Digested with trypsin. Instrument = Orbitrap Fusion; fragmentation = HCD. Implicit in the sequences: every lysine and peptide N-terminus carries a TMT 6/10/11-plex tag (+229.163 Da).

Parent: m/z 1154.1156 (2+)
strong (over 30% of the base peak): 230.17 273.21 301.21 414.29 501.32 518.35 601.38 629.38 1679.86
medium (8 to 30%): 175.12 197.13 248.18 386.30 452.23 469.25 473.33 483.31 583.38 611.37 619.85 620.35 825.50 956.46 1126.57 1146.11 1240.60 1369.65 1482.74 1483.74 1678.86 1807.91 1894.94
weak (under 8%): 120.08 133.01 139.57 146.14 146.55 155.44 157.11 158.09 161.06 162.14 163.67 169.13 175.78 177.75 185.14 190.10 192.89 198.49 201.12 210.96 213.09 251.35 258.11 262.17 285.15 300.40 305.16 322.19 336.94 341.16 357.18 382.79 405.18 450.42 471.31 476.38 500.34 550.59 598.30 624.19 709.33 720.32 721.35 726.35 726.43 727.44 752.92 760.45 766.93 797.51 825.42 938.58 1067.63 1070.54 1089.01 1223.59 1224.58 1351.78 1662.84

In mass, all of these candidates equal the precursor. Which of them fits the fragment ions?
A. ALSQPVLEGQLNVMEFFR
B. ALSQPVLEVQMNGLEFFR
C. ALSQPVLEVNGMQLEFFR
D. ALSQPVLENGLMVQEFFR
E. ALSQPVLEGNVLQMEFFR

Chosen: D (ALSQPVLENGLMVQEFFR).

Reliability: firm
Annotation:
- imm. F, 120.08
- y1-NH3, 158.09
- internal-PV-CO, 169.13
- y1, 175.12
- internal-PV, 197.13
- internal-LS, 201.12
- intact tag, 230.17
- internal-QE, 258.11
- a1, 273.21
- internal-NGL, 285.15
- b1, 301.21
- y2-NH3, 305.16
- y2, 322.19
- internal-LEN, 357.18
- a2, 386.30
- internal-QEF, 405.18
- b2, 414.29
- y3-NH3, 452.23
- y3, 469.25
- a3, 473.33
- b3-H2O, 483.31
- b3, 501.32
- y4, 598.30
- a4, 601.38
- b4-H2O, 611.37
- b4, 629.38
- y5-NH3, 709.33
- y5, 726.35
- b5, 726.43
- a6, 797.51
- y6, 825.42
- b6, 825.50
- b7, 938.58
- y7, 956.46
- b8, 1067.63
- y9, 1126.57
- y10-NH3, 1223.59
- y10-NH3 M+1, 1224.58
- y10, 1240.60
- b11, 1351.78
- y11, 1369.65
- y12, 1482.74
- y12 M+1, 1483.74
- y14, 1678.86